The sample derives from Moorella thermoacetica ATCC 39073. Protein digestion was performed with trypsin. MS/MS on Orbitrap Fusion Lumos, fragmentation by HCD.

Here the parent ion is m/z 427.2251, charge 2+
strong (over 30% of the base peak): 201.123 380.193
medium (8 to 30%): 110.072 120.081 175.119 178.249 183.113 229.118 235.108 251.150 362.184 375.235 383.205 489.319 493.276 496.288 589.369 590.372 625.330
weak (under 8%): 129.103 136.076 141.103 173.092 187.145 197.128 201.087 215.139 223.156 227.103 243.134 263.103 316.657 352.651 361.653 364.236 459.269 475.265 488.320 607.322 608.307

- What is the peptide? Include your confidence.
    DLELHLN: 95%

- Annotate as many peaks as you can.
  110.072: H immonium | 201.123: a2 | 229.118: b2 | 362.184: internal-ELH-H2O | 364.236: internal-LHL | 380.193: internal-ELH | 383.205: y3 | 493.276: internal-LELH | 496.288: y4 | 607.322: y5-H2O | 608.307: b5 | 625.330: y5

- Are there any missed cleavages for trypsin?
  No missed cleavages.

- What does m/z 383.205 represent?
  Identity of m/z 383.205: y3 - the last 3 residues (HLN), charge 1+.